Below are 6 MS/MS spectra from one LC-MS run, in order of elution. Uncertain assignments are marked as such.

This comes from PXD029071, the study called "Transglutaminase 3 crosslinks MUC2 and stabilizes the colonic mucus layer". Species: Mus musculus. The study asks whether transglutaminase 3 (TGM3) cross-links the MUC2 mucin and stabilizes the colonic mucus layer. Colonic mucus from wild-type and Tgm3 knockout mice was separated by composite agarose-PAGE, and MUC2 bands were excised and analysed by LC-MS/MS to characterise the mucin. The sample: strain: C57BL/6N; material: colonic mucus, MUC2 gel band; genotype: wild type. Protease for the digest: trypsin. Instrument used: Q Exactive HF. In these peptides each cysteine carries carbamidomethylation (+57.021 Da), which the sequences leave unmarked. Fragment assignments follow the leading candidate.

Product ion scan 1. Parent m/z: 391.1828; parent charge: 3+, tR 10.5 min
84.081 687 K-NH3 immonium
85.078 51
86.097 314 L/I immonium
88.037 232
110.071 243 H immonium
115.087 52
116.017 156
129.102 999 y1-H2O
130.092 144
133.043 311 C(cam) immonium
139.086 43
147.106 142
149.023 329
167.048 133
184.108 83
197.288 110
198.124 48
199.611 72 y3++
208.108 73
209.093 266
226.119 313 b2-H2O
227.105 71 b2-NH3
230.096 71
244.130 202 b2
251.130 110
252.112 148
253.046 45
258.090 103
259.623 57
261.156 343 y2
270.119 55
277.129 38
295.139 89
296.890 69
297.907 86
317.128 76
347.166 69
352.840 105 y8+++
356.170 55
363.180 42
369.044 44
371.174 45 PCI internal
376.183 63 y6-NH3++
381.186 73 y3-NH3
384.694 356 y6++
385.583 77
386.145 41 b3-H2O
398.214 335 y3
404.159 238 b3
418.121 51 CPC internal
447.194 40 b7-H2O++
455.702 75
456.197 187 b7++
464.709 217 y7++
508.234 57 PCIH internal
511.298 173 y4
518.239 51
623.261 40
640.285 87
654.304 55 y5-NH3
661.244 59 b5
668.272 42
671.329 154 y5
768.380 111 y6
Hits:
1) DKCPCIHNK, probability 99%
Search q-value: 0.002
Protein: Mucin-2 (Muc2, Q80Z19)
Specificity: one end was not made by the enzyme

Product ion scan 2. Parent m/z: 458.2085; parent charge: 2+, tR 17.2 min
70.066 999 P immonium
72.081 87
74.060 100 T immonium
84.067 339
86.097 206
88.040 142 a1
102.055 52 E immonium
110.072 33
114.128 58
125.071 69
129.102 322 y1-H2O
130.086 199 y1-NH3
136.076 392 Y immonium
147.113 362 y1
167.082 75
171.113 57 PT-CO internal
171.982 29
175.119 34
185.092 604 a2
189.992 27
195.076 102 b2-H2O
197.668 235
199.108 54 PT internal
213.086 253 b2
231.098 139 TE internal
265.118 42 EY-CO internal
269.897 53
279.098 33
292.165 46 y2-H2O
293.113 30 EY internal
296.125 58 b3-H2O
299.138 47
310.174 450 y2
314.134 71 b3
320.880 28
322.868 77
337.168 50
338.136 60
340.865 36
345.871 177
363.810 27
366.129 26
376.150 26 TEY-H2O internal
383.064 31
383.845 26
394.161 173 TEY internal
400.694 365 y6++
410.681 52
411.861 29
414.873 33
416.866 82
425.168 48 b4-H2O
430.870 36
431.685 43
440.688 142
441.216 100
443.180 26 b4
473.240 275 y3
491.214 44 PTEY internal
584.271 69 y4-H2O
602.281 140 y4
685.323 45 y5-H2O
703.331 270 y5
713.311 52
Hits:
1) DPTEYYK, probability 99%
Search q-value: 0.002
Protein: Mucin-2 (Muc2, Q80Z19)
Specificity: one end was not made by the enzyme

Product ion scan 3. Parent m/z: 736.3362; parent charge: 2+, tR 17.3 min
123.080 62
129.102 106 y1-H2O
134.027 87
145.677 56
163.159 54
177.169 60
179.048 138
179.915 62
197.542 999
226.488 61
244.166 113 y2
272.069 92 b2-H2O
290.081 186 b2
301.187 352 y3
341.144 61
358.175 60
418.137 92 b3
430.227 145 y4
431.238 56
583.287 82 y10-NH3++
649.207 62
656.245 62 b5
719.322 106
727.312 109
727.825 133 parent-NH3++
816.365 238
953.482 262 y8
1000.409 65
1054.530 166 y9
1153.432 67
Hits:
1) CQ[Deamidated]QTHCIIEGPK, probability 95%
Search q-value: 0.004

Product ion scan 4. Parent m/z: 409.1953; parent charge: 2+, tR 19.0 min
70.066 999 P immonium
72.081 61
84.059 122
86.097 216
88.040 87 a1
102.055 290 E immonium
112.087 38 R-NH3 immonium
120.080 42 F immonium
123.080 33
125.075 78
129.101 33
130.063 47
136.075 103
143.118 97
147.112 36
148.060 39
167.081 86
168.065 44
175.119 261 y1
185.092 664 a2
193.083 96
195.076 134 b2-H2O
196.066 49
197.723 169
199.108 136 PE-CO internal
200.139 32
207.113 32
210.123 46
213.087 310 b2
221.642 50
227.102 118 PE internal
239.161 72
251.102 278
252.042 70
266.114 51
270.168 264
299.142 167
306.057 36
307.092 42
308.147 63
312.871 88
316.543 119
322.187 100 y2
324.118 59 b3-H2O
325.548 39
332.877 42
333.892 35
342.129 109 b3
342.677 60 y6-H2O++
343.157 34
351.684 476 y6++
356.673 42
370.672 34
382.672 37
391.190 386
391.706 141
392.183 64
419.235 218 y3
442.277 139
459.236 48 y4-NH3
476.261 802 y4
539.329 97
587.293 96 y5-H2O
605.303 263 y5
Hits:
1) DPEGPFR, probability 99%
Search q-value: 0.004
Protein: Mucin-2 (Fcgbp, E9Q9C6)
Specificity: one end was not made by the enzyme

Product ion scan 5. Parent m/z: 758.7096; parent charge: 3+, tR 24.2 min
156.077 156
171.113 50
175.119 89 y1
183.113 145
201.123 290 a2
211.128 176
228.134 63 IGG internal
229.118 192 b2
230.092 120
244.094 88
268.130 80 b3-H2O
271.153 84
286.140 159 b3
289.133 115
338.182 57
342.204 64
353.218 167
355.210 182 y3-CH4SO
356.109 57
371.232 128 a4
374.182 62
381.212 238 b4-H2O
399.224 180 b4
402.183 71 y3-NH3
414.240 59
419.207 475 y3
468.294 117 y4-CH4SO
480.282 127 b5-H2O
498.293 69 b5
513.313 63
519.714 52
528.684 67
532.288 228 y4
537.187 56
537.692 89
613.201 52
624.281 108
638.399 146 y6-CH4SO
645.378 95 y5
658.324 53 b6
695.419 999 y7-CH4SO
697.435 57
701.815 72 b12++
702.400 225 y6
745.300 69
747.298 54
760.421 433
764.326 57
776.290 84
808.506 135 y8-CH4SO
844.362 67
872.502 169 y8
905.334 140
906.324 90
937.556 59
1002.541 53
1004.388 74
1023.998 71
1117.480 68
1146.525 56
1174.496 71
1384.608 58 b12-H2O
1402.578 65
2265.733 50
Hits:
1) EVGLVCKN[Deamidated]EDQEIGGIIPM[Oxidation]R, probability 45%
2) EVGLVCKNEDQ[Deamidated]EIGGIIPM[Oxidation]R, probability 30%
The site of the modification is ambiguous.

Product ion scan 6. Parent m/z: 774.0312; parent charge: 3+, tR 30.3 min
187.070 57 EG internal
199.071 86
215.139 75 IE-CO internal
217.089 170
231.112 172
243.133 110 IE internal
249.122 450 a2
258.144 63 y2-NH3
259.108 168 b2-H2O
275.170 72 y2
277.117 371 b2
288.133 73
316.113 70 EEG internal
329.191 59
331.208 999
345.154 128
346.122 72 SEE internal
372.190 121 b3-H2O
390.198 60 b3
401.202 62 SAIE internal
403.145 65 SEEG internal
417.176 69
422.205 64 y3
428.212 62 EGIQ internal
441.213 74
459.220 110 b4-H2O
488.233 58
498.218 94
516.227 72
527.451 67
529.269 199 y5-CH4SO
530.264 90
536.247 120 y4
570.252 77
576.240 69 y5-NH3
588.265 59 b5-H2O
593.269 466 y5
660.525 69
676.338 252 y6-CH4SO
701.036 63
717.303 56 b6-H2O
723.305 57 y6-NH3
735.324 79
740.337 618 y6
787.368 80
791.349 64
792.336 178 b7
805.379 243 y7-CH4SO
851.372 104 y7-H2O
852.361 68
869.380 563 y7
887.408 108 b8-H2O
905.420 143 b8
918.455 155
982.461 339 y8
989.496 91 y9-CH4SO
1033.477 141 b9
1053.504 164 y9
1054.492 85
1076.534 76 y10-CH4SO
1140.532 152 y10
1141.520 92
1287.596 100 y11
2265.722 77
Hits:
1) EFLSEEGIQFSAIEFGNM[Oxidation]QK, probability 99%
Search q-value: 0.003
Protein: Mucin-2 (Muc2, Q80Z19)
Specificity: one end was not made by the enzyme